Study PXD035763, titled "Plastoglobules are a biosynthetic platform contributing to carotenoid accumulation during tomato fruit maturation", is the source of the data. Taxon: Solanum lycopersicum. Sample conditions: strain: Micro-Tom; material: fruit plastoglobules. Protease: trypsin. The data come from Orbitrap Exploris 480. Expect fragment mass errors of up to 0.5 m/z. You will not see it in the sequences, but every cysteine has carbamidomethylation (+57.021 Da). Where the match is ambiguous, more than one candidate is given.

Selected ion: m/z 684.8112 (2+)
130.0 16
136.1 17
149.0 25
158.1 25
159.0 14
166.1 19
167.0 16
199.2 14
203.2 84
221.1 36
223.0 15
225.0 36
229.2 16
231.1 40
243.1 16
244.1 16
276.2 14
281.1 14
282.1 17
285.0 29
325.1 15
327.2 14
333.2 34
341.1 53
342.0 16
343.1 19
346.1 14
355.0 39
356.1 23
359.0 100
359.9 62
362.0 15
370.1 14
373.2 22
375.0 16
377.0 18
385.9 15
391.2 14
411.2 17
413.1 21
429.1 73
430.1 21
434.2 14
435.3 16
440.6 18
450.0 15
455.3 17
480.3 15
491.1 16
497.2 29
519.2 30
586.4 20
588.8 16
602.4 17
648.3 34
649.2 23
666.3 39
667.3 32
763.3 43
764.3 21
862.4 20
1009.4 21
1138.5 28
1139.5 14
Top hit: MVEFVDEWGEK
How sure: 99%
Modifications: none | Chemical formula: C62H89N13O20S | Calculated monoisotopic mass: 1367.6068 Da | Precursor mass error: +0.8 ppm | Share of listed intensity explained: 25% | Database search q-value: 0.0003 | Protein: Plastid lipid-associated protein/fibrillin conserved domain-containing protein (LOC101266439, A0A3Q7HRQ8) | Protein positions: 69-79 | Species: Solanum lycopersicum
Identified fragments:
m/z 276.2: y2
m/z 333.2: y3
m/z 519.2: y4
m/z 648.3: y5
m/z 763.3: y6
m/z 862.4: y7
m/z 1009.4: y8
m/z 1138.5: y9
m/z 231.1: b2
m/z 203.2: a2
m/z 159.0: immonium W
m/z 764.3: y6 13C
m/z 1139.5: y9 13C